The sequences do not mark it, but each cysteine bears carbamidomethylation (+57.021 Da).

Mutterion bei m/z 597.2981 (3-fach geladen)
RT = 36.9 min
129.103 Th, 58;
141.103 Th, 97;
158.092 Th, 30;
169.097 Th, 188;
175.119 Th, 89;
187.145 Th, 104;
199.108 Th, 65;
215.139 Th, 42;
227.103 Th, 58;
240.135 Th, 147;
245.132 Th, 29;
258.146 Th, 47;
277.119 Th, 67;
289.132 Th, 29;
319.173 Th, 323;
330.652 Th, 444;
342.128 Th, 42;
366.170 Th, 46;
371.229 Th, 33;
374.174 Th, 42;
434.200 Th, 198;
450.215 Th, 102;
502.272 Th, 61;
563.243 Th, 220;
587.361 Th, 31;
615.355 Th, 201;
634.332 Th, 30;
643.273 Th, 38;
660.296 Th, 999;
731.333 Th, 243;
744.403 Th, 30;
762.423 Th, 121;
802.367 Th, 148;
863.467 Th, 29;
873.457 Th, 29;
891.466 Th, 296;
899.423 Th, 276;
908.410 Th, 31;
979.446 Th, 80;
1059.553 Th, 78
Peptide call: KEMLLFEPAAPEDSGR
Confidence: 0.99
Molecular formula: C78H124N20O26S; Monoisotopic mass: 1788.8716 Da; Precursor error: +0.5 ppm; Measured neutral mass: 1788.872 Da; Order not fixed by the main ion series: K1-E2, M3-L4, S14-G15
Peak identities: 141.103 (internal PA-CO) | 158.092 (y1-NH3) | 169.097 (internal PA) | 175.119 (y1) | 199.108 (internal EP-CO) | 227.103 (internal EP) | 240.135 (b2-H2O) | 245.132 (internal ML) | 258.146 (b2) | 277.119 (internal FE) | 319.173 (y3) | 330.652 (y6++) | 342.128 (internal PED) | 366.170 (y7++) | 374.174 (internal EML) | 434.200 (y4) | 450.215 (y9++) | 502.272 (b4) | 563.243 (y5) | 587.361 (a5) | 615.355 (b5) | 643.273 (y6-NH3) | 660.296 (y6) | 731.333 (y7) | 762.423 (b6) | 802.367 (y8) | 863.467 (a7) | 873.457 (b7-H2O) | 891.466 (b7) | 899.423 (y9) | 1059.553 (b9)

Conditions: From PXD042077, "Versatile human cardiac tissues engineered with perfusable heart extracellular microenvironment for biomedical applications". The analysed material came from Sus scrofa domesticus. Sample conditions: material: decellularized heart extracellular matrix hydrogel. The protease used was trypsin. Peptides were fragmented with HCD and the spectra were recorded on Q Exactive HF.